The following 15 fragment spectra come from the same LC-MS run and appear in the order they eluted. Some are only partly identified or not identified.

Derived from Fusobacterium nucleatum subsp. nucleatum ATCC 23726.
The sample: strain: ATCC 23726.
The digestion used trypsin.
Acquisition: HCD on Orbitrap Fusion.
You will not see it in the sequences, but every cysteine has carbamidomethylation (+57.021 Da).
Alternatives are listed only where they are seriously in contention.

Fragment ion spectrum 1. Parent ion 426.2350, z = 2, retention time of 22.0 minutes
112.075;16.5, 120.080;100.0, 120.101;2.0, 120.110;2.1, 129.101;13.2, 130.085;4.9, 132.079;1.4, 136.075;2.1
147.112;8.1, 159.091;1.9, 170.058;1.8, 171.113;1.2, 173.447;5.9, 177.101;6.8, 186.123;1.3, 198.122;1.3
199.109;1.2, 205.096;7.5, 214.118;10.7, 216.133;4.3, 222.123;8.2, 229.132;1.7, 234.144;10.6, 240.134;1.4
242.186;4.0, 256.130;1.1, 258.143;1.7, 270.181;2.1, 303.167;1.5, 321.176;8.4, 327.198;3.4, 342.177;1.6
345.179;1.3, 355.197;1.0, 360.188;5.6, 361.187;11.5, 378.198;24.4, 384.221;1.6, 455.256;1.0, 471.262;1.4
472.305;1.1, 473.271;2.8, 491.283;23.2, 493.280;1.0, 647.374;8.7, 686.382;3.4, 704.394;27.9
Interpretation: FGK[Formyl]LGSSK
Confidence: 90%
Precursor error: +0.7 ppm
Cleavages seen: 7 of 7
Protein match: Major outer membrane protein (HMPREF0397_1003, D5RCR8)
Fragment ions:
120.080  imm F
129.101  y1-H2O
130.085  y1-NH3
147.112  y1
171.113  internal LG
177.101  a2
186.123  internal GK[Formyl]-CO
205.096  b2
214.118  internal GK[Formyl]
216.133  y2-H2O
234.144  y2
240.134  internal LGS-H2O
242.186  internal K[Formyl]L-CO
258.143  internal LGS
270.181  internal K[Formyl]L
303.167  y3-H2O
321.176  y3
345.179  internal LGSS
360.188  y4-H2O
361.187  b3
378.198  y4
384.221  internal GK[Formyl]LG
473.271  y5-H2O
491.283  y5
647.374  y6
686.382  y7-H2O
704.394  y7

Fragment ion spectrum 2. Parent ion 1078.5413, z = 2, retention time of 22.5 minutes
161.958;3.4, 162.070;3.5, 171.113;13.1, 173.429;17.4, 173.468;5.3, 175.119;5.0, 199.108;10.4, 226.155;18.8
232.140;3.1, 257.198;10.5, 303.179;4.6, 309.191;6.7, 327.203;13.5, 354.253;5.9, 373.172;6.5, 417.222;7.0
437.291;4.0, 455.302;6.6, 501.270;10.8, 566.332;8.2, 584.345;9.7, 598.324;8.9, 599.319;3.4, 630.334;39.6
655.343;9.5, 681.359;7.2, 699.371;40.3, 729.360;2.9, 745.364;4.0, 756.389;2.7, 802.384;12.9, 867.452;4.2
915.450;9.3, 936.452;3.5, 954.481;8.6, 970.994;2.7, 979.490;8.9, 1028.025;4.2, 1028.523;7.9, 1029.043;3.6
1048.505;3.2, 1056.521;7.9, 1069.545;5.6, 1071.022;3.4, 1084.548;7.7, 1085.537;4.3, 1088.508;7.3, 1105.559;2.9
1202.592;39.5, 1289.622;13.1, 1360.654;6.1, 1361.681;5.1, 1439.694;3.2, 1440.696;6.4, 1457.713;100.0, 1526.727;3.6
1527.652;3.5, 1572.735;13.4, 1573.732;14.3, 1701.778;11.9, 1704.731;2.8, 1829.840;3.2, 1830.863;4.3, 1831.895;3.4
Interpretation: TPKKEDPASPW[Trp->Kynurenin]LGDNVNAGR
Confidence: 85%
Other possibilities: something else [15%]
Precursor error: +1.0 ppm
Cleavages seen: 18 of 19
Protein match: Major outer membrane protein (HMPREF0397_1003, D5RCR8)
Fragment ions:
171.113  a2
175.119  y1
199.108  b2
226.155  internal PK
232.140  y2
257.198  internal KK
303.179  y3
309.191  b3-H2O
327.203  b3
354.253  internal PKK
373.172  internal KED
417.222  y4
437.291  b4-H2O
455.302  b4
501.270  internal KKED
566.332  b5-H2O
584.345  b5
598.324  internal PKKED
630.334  y6
681.359  b6-H2O
699.371  b6
729.360  y14^2
745.364  y7
802.384  y8
867.452  b8
915.450  y9
954.481  b9
970.994  y18-NH3^2
979.490  y18^2
1028.025  y19^2
1028.523  y19^2 isotope
1069.545  prec-H2O^2
1088.508  y10-NH3
1105.559  y10
1202.592  y11
1289.622  y12
1360.654  y13
1439.694  y14-H2O
1440.696  y14-NH3
1457.713  y14
1526.727  b14
1572.735  y15
1573.732  y15 isotope
1701.778  y16

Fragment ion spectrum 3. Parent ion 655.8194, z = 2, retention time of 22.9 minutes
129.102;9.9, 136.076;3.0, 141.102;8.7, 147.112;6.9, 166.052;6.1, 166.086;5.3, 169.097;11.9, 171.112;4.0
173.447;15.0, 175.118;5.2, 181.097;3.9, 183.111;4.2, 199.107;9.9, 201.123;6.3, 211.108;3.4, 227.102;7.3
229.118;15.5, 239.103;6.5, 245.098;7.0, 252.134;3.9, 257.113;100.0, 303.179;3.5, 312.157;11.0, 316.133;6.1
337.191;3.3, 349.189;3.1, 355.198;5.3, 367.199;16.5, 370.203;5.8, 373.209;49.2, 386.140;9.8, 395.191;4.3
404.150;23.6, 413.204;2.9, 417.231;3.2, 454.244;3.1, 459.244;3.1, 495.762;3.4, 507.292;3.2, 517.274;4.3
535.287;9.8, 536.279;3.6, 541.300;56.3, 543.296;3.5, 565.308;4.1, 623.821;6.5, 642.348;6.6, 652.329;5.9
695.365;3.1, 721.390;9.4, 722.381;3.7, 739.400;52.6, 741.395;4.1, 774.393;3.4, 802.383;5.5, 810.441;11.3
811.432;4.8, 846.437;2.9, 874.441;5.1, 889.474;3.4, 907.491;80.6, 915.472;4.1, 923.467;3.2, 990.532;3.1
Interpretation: [Formyl]-EVM[Oxidation]PAPTPAPEK
Confidence: 85%
Other possibilities: something else [15%]
Precursor error: +1.4 ppm
Cleavages seen: 8 of 11
Protein match: Major outer membrane protein (HMPREF0397_1003, D5RCR8)
Fragment ions:
129.102  y1-H2O
141.102  internal PA-CO
147.112  y1
169.097  internal PA
171.112  internal PT-CO
181.097  internal PT-H2O
199.107  internal PT
227.102  internal PE
229.118  a2
239.103  b2-H2O
245.098  internal M[Oxidation]P
257.113  b2
316.133  internal M[Oxidation]PA
355.198  y3-H2O
367.199  internal PAPT
370.203  y7^2
373.209  y3
386.140  b3-H2O
395.191  internal PAPE
404.150  b3
454.244  y9^2
535.287  internal PAPTPA
541.300  y5
623.821  prec-CH4SO^2
642.348  y6
721.390  y7-H2O
722.381  y7-NH3
739.400  y7
810.441  y8
889.474  y9-H2O
907.491  y9
990.532  y10-CH4SO

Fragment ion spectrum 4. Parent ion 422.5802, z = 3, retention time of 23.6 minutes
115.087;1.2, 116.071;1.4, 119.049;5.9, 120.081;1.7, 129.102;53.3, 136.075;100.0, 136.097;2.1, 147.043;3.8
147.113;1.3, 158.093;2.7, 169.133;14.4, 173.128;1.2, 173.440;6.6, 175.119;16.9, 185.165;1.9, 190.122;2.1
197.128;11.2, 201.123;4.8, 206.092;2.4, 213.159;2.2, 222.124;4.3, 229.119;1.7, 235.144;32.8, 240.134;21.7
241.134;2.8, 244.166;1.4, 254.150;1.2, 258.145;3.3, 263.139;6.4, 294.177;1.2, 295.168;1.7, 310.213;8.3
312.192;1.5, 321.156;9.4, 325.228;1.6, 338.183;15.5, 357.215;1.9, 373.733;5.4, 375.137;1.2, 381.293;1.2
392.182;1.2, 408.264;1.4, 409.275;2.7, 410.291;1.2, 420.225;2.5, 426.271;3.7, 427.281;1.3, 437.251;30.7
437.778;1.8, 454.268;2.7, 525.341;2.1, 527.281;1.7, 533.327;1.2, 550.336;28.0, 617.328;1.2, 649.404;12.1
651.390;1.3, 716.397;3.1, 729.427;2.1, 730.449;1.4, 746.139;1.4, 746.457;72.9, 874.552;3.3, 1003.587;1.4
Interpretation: YVEKPVIVYR
Confidence: 99%
Precursor error: +0.6 ppm
Cleavages seen: 8 of 9
Protein match: Major outer membrane protein (HMPREF0397_1003, D5RCR8)
Termini: one end was not made by the enzyme
Fragment ions:
136.075  imm Y
158.093  y1-NH3
169.133  internal PV-CO
175.119  y1
185.165  internal VI-CO
197.128  internal PV
201.123  internal VE-CO
213.159  internal VI
229.119  internal VE
235.144  a2
240.134  internal EK-H2O
258.145  internal EK
263.139  b2
310.213  internal PVI
321.156  y2-NH3
338.183  y2
357.215  internal VEK
373.733  y6^2
392.182  b3
420.225  y3-NH3
437.251  y3
437.778  y7^2
454.268  internal VEKP
550.336  y4
617.328  b5
649.404  y5
716.397  b6
729.427  y6-NH3
746.457  y6
874.552  y7
1003.587  y8

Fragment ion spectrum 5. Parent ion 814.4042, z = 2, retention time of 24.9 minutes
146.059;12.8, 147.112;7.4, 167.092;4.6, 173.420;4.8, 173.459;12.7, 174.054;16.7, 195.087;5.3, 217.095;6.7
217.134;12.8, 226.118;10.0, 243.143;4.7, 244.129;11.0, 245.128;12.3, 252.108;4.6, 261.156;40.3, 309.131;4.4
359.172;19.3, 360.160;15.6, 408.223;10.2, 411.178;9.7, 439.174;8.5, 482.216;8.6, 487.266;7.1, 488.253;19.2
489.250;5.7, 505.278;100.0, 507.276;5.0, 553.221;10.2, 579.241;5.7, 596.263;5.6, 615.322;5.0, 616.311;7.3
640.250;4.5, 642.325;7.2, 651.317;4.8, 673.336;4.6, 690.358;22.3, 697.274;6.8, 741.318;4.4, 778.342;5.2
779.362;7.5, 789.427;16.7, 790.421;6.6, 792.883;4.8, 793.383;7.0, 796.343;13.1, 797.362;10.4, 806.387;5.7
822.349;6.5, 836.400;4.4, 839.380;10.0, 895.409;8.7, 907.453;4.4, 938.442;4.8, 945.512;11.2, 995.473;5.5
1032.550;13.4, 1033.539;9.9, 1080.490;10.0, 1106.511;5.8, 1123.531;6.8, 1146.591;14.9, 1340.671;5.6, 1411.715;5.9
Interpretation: WASHNSGVVGQPFNK
Confidence: 75%
Other possibilities: something else [25%]
Fragment ions:
147.112  y1
217.134  internal PF-CO
226.118  internal QP
244.129  y2-NH3
245.128  internal PF
252.108  internal HN
261.156  y2
359.172  internal PFN
408.223  y3
482.216  b4
487.266  y4-H2O
488.253  y4-NH3
505.278  y4
596.263  b5
616.311  y5-NH3
642.325  y12^2
673.336  y6-NH3
690.358  y6
789.427  y7
822.349  b8-NH3
839.380  b8
938.442  b9
945.512  y9
995.473  b10
1032.550  y10
1106.511  b11-NH3
1123.531  b11
1146.591  y11

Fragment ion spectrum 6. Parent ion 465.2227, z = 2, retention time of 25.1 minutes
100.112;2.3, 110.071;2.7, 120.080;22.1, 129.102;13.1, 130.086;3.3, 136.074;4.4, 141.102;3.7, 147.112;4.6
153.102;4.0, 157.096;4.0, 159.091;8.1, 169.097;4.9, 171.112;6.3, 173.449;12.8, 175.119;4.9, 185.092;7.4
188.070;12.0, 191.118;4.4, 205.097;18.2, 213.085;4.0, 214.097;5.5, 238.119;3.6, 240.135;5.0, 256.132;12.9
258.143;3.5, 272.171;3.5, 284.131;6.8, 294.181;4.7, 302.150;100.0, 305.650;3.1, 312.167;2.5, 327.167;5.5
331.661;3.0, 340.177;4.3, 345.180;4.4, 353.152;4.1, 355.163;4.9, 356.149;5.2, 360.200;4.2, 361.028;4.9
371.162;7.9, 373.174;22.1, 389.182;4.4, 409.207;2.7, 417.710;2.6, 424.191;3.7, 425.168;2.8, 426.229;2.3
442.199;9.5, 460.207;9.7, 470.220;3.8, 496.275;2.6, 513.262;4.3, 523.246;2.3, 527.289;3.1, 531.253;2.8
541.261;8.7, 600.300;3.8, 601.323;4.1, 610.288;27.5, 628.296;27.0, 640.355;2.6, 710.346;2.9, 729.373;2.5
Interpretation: KEDPASPW
Confidence: 99%
Precursor error: +1.9 ppm
Cleavages seen: 6 of 7
Protein match: Major outer membrane protein (HMPREF0397_1003, D5RCR8)
Termini: one end was not made by the enzyme
Fragment ions:
141.102  internal PA-CO
157.096  internal SP-CO
159.091  imm W
169.097  internal PA
185.092  internal SP
205.097  y1
213.085  internal DP
240.135  b2-H2O
258.143  b2
302.150  y2
305.650  b6-H2O^2
345.180  a3
355.163  b3-H2O
356.149  b3-NH3
373.174  b3
389.182  y3
470.220  b4
513.262  a5
523.246  b5-H2O
541.261  b5
600.300  a6
610.288  b6-H2O
628.296  b6

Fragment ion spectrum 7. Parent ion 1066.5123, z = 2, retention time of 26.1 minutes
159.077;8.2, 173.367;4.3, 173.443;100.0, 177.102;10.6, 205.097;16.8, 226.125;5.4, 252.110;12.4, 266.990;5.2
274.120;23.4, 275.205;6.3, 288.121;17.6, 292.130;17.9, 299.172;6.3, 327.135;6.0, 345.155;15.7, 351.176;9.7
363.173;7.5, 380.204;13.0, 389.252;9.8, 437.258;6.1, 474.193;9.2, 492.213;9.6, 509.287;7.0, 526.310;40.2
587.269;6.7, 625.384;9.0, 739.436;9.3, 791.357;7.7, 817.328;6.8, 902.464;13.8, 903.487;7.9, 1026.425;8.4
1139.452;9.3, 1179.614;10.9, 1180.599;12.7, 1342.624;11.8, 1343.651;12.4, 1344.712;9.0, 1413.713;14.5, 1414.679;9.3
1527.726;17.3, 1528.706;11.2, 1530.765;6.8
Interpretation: GFSAELNAYNYYNVHNKK
Confidence: 99%
Precursor error: -1.1 ppm
Cleavages seen: 11 of 17
Protein match: Major outer membrane protein (HMPREF0397_1003, D5RCR8)
Termini: one end was not made by the enzyme
Fragment ions:
159.077  internal SA
177.102  a2
205.097  b2
252.110  internal HN
274.120  b3-H2O
275.205  y2
288.121  internal SAE
292.130  b3
299.172  internal LNA
327.135  internal YY
345.155  b4-H2O
351.176  internal NVH
363.173  b4
380.204  internal HNK
389.252  y3
474.193  b5-H2O
492.213  b5
509.287  y4-NH3
526.310  y4
625.384  y5
1179.614  y9
1413.713  y11
1527.726  y12

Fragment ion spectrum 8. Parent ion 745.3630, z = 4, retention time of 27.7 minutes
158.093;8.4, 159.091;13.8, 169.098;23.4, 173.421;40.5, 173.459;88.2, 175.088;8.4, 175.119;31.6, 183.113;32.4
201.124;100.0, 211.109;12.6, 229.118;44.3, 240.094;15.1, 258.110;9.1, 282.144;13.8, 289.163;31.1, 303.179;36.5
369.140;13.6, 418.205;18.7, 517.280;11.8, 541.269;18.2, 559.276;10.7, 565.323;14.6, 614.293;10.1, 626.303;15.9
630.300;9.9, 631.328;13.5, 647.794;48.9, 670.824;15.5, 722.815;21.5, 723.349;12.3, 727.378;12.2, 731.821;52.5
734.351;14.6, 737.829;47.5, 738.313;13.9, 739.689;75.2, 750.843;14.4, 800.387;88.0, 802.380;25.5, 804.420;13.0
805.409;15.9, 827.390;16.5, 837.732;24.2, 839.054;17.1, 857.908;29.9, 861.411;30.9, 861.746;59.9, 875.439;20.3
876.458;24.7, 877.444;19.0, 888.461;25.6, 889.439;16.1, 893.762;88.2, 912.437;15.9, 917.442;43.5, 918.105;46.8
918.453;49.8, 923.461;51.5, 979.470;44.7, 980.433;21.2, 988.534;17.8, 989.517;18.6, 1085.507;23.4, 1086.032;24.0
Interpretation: EVAPAWRPNGSVDVQYRW[Oxidation]YGNVENR
Confidence: 65%
Other possibilities: something else [35%]
Fragment ions:
158.093  y1-NH3
159.091  imm W
175.119  y1
201.124  a2
211.109  b2-H2O
229.118  b2
282.144  b3-H2O
289.163  y2
418.205  y3
517.280  y4
614.293  y5-NH3
631.328  y5
750.843  y11^2
800.387  y12^2
837.732  y20^3
857.908  y13^2
861.411  y21^3
861.746  y21^3 isotope
893.762  y22^3
917.442  y23^3
979.470  y16^2

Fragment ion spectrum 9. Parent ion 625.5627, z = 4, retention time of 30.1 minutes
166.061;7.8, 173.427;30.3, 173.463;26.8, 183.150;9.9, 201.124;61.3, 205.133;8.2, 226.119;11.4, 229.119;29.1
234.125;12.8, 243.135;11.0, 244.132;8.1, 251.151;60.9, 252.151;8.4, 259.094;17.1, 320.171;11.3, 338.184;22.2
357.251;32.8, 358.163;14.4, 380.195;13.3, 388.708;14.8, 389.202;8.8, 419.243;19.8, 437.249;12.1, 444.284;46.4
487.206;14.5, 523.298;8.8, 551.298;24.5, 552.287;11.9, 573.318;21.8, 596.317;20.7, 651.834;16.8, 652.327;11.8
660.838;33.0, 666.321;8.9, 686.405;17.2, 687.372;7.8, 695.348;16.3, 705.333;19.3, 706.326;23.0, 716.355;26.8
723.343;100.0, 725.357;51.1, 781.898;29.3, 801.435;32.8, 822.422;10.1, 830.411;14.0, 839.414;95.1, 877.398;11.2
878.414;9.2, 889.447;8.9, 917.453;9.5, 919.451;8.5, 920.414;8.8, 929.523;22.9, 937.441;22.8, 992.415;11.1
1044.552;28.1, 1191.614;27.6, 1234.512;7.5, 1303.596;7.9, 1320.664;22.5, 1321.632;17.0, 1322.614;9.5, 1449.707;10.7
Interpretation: LHSVNN[Deamidated]GVDLEEFDKDIESPIK
Confidence: 85%
Other possibilities: LHSVN[Deamidated]NGVDLEEFDKDIESPIK [10%]
The doubt is over which residue is modified.
Precursor error: +1.6 ppm
Cleavages seen: 18 of 21
Protein match: Glycosyltransferase, group 1 family protein (HMPREF0397_1952, D5RFG7)
Fragment ions, taking the likeliest candidate:
201.124  internal DL-CO
229.119  internal DL
243.135  internal LE
251.151  b2
259.094  internal EE
320.171  b3-H2O
338.184  b3
357.251  y3
358.163  internal DLE
419.243  b4-H2O
437.249  b4
444.284  y4
487.206  internal DLEE
523.298  a5
551.298  b5
573.318  y5
596.317  y10^2
651.834  y11-H2O^2
652.327  y11-NH3^2
660.838  y11^2
666.321  b6
686.405  y6
695.348  a7
705.333  b7-H2O
706.326  b7-NH3
716.355  y12-H2O^2
723.343  b7
725.357  y12^2
781.898  y13^2
801.435  y7
822.422  b8
830.411  y14-H2O^2
839.414  y14^2
917.453  y16^2
920.414  b9-NH3
929.523  y8
937.441  b9
1044.552  y9
1191.614  y10
1320.664  y11
1449.707  y12

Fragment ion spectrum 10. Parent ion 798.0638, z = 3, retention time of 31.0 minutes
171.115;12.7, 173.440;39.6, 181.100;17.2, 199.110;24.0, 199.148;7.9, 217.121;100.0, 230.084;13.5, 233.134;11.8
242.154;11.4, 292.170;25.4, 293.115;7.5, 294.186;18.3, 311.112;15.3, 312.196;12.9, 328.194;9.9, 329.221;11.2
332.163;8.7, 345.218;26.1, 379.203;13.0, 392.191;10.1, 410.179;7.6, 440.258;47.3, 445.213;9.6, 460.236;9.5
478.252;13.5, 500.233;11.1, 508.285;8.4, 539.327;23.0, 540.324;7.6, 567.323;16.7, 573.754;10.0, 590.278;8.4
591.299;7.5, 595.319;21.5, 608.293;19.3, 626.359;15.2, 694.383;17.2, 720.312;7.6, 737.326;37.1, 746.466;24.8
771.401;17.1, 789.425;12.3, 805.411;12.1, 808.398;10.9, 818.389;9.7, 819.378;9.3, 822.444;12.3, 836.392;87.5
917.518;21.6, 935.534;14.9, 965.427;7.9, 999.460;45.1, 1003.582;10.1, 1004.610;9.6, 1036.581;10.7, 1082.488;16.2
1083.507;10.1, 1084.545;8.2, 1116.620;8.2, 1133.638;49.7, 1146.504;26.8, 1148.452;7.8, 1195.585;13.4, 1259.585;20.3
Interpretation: DSNKYEVYM[Oxidation]LPTLQVSYKPT
Confidence: 99%
Precursor error: +1.2 ppm
Cleavages seen: 14 of 19
Protein match: Major outer membrane protein (HMPREF0397_1003, D5RCR8)
Termini: one end was not made by the enzyme
Fragment ions:
199.110  y2-H2O
217.121  y2
242.154  internal LQ
292.170  internal KY
293.115  internal YE
294.186  internal LPT-H2O
311.112  internal YM[Oxidation]
312.196  internal LPT
328.194  y3-NH3
345.218  y3
379.203  internal SYK
392.191  internal YEV
410.179  internal VYM[Oxidation]
440.258  internal PTLQ
445.213  b4
500.233  b8^2
508.285  y4
539.327  internal PTLQV
567.323  y10^2
573.754  b9^2
595.319  y5
626.359  internal PTLQVS
694.383  y6
737.326  b6
805.411  y7-NH3
808.398  a7
818.389  b7-H2O
822.444  y7
836.392  b7
917.518  y8-H2O
935.534  y8
999.460  b8
1036.581  y9
1082.488  b9-CH4SO
1116.620  y10-NH3
1133.638  y10
1146.504  b9
1195.585  b10-CH4SO
1259.585  b10

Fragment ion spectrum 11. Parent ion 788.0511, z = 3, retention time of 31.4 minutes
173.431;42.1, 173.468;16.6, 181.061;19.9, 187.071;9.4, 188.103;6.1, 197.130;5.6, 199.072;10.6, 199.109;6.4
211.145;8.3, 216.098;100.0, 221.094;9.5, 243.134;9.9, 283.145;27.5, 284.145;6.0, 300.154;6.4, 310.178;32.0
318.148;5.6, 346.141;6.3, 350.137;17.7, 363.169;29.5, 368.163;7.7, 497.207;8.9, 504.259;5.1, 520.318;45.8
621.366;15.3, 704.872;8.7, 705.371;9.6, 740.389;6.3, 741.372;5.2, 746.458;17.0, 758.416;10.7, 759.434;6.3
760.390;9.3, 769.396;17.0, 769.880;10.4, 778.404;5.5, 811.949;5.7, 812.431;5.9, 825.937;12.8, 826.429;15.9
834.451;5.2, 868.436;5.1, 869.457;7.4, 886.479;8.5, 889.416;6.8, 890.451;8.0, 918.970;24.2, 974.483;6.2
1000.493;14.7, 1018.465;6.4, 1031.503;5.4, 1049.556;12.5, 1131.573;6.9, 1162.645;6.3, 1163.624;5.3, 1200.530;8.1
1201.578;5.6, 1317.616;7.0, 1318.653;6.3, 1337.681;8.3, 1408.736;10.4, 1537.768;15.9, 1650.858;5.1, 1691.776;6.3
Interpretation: SQFWGEVEAYIYQHTPLYK isolated at M+3
Confidence: 90%
Cleavages seen: 9 of 18
Protein match: Major outer membrane protein (PSR69_01765, A0AAX3MBK8)
Fragment ions:
188.103  a2
199.072  b2-NH3
216.098  b2
310.178  y2
346.141  b3-NH3
363.169  b3
520.318  y4
621.366  y5
758.416  y6
868.436  y14-H2O^2
869.457  y7-NH3
886.479  y7
1049.556  y8
1162.645  y9

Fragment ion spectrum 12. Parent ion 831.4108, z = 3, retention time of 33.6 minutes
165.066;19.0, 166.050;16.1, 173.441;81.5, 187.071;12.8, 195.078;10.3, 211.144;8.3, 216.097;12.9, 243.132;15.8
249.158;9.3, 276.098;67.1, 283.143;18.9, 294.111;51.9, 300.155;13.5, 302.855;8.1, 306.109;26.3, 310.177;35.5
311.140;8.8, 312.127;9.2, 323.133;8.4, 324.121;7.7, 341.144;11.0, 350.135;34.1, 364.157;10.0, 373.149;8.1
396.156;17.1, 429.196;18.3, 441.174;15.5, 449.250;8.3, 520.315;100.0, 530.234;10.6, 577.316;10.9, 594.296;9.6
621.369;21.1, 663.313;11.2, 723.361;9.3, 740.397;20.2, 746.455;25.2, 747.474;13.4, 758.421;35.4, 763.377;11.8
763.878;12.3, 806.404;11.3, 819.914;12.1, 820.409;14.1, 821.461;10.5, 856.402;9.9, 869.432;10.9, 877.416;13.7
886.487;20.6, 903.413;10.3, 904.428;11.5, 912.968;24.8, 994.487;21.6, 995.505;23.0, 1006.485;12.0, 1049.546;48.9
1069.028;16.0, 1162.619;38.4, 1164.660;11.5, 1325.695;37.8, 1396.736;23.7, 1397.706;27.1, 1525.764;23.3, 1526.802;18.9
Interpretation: KHAYFGEMEAYIYQHTPLYK isolated at M+3
Confidence: 99%
Cleavages seen: 10 of 19
Protein match: Major outer membrane protein (EII28_10305, A0A3P1VLD9)
Fragment ions:
310.177  y2
449.250  internal HTPL
520.315  y4
530.234  internal YQHT
621.369  y5
740.397  y6-H2O
758.421  y6
763.377  y12^2
763.878  y12^2 isotope
819.914  y13-H2O^2
820.409  y13-NH3^2
886.487  y7
1049.546  y8
1162.619  y9
1325.695  y10
1396.736  y11
1525.764  y12

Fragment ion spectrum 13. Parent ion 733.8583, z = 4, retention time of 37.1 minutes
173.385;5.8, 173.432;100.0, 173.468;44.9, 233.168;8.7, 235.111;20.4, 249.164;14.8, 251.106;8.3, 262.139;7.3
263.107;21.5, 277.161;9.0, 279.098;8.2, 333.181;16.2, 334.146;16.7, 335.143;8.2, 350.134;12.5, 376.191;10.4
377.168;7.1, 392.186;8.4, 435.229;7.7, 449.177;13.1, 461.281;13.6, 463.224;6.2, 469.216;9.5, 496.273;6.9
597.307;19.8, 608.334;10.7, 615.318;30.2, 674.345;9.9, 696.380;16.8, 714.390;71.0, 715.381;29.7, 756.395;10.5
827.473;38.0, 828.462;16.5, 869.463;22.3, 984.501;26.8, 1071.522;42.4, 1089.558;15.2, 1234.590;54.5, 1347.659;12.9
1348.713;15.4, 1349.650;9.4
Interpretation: KQAEASVLFDFADYIYSN[Deamidated]NFFKADK
Confidence: 85%
Other possibilities: something else [15%]
Precursor error: +2.5 ppm
Cleavages seen: 13 of 24
Protein match: Major outer membrane protein (HMPREF0397_1003, D5RCR8)
Fragment ions:
235.111  internal FD-CO
249.164  internal YI-CO
251.106  internal YS
262.139  y2
263.107  internal FD
277.161  internal YI
333.181  y3
334.146  internal DFA
376.191  internal LFD
392.186  internal DYI
435.229  y7^2
461.281  y4
463.224  internal ADYI
597.307  b6-H2O
608.334  y5
615.318  b6
674.345  y11^2
696.380  b7-H2O
714.390  b7
827.473  b8
869.463  y7
984.501  y8
1071.522  y9
1089.558  b10
1234.590  y10
1347.659  y11

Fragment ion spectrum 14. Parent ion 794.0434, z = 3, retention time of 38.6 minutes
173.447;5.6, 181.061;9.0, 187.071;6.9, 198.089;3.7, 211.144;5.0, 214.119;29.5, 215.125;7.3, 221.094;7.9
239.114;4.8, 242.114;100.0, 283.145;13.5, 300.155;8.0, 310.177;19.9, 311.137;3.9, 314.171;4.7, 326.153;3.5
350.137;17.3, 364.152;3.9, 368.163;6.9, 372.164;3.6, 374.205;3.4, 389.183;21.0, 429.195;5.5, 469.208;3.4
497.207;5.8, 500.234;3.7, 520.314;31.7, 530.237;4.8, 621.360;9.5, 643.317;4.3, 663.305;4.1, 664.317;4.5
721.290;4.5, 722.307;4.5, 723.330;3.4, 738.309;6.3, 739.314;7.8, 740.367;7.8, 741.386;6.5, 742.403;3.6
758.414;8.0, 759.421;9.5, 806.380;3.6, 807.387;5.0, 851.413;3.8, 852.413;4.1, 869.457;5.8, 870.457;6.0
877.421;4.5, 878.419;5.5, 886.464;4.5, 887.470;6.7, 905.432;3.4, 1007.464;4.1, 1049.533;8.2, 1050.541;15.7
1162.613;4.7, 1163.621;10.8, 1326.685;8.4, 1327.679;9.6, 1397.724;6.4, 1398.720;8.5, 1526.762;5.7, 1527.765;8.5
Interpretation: HAYFGEM[Oxidation]EAYIYQHTPLYK isolated at M+3
Confidence: 85%
Other possibilities: something else [15%]
Cleavages seen: 8 of 18
Protein match: Major outer membrane protein (EII28_10305, A0A3P1VLD9)
Fragment ions:
310.177  y2
372.164  b3
520.314  y4
621.360  y5
741.386  y6-NH3
758.414  y6
759.421  y6 isotope
869.457  y7-NH3
870.457  y7-NH3 isotope
886.464  y7
887.470  y7 isotope
1049.533  y8
1050.541  y8 isotope
1162.613  y9
1163.621  y9 isotope

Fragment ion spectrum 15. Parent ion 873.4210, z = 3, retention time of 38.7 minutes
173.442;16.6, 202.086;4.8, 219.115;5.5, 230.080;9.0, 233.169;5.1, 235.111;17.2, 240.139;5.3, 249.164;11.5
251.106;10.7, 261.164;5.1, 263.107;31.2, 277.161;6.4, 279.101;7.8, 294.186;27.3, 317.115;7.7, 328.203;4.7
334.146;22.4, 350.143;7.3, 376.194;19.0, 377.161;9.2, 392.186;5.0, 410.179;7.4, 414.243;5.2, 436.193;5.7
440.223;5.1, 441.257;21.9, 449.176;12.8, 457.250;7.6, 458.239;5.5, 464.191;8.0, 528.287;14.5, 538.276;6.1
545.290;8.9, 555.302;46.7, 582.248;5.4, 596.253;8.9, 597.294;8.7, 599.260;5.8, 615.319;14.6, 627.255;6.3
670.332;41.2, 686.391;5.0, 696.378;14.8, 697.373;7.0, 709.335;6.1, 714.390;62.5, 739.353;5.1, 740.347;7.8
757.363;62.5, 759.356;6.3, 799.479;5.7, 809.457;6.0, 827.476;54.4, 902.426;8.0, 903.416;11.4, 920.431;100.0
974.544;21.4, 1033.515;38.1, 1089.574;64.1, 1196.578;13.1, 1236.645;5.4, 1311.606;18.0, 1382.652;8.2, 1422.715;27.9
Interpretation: KQAEASVLFDFADYIYSN[Deamidated]NFFK
Confidence: 95%
Precursor error: +1.3 ppm
Cleavages seen: 18 of 21
Protein match: Major outer membrane protein (HMPREF0397_1003, D5RCR8)
Fragment ions:
202.086  internal N[Deamidated]N-CO
219.115  internal FA
230.080  internal N[Deamidated]N
233.169  internal LF-CO
235.111  internal FD-CO
240.139  b2-NH3
251.106  internal YS
261.164  internal LF
263.107  internal FD
277.161  y2-NH3
279.101  internal DY
294.186  y2
317.115  internal SN[Deamidated]N
328.203  b3
334.146  internal DFA
350.143  internal ADY
376.194  internal LFD
392.186  internal DYI
410.179  internal FDF
414.243  b8^2
440.223  b4-NH3
441.257  y3
449.176  internal DFAD
457.250  b4
528.287  b5
538.276  y4-NH3
545.290  b10^2
555.302  y4
615.319  b6
670.332  y5
686.391  a7
696.378  b7-H2O
714.390  b7
739.353  y6-H2O
757.363  y6
799.479  a8
809.457  b8-H2O
827.476  b8
902.426  y7-H2O
920.431  y7
974.544  b9
1033.515  y8
1089.574  b10
1196.578  y9
1236.645  b11
1311.606  y10
1382.652  y11
1422.715  b13